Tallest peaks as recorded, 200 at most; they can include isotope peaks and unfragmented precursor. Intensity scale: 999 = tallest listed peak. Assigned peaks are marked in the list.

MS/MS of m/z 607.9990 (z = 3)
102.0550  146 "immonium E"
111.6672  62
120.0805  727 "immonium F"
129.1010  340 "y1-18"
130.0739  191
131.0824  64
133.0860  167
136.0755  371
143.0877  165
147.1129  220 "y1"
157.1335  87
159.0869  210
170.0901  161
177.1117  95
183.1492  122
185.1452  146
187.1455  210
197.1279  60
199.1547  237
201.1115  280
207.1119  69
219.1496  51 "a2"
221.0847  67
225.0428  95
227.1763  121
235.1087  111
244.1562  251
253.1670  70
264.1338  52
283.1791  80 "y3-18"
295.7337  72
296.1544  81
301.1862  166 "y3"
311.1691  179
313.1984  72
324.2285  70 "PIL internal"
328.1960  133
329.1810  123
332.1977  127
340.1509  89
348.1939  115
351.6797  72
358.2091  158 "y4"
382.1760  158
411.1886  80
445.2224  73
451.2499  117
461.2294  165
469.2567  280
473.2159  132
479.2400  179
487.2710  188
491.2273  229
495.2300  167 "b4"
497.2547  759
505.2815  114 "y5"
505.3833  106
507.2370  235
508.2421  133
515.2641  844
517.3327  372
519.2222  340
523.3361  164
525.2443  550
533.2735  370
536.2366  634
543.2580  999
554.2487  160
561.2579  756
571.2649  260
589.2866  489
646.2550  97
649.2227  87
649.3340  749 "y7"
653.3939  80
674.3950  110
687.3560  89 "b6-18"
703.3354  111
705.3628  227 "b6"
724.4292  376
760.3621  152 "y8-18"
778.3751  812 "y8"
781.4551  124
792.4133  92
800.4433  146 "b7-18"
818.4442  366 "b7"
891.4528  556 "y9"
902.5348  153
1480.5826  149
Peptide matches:
1. FVM(+15.99)TPILILEGSFGGPK | very strong, 99%
Calculated monoisotopic mass: 1820.9746 Da; Share of listed intensity explained: 27%; Cleavages seen: 10 of 16; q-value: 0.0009; Order taken from the database: F1-T4, P5-I6, G11-S12, G15-P16

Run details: Enzyme used for proteolysis: trypsin.